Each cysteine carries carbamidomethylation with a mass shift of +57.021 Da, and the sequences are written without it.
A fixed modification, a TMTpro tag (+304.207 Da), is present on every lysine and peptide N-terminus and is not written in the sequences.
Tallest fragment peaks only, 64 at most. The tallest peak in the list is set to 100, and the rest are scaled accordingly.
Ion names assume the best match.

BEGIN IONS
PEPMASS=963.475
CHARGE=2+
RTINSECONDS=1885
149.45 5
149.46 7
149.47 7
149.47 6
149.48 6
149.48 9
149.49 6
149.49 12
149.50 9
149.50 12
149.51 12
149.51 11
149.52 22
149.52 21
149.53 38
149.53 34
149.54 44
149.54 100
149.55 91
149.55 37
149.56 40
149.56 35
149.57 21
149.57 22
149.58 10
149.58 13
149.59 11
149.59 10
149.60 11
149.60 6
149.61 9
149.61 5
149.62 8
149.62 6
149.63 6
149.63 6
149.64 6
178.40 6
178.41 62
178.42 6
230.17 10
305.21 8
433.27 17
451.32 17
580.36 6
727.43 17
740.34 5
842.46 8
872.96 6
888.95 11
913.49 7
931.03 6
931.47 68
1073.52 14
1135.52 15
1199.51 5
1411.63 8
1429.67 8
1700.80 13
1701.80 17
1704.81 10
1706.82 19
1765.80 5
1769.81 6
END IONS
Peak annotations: 451.32: y1 +K; 580.36: y2 +E; 727.43: y3 +F; 842.46: y4 +D; 913.49: y5 +A; 1073.52: y6 +C; 433.27: b1 +Q; 740.34: b3 +M(ox)C; 1199.51: b7; 1429.67: y9-64; 1135.52: b7-64; 1411.63: b9-64; 931.47: p-64^2; 305.21: cleaved tag
Matches:
* QM(ox)CICADFEK, 0.90
PTMs: oxidation on M2; Molecular formula: C69[13C]14H134N16[15N]4O25S3; Bonds covered: 8 of 9; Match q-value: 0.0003; Protein: Aspartate--tRNA ligase, cytoplasmic (DARS1, P14868); Location: 255-264; Protein's organism: Homo sapiens; Measured neutral mass: 1924.935 Da; Stretches of unproven order: M2-C3

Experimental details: Organism(s): Homo sapiens. The sample: strain: HCT116; material: cell lysate; extract: soluble fraction after 48-58 °C heat gradient; multiplexed treatments: water control, O-acetyl-ADP-ribose, ADP-ribose, nicotinamide, NAD, AMP (1 mM each). Peptides were generated by digestion with trypsin. Tandem mass spectra were obtained on Orbitrap Fusion Lumos by means of HCD fragmentation.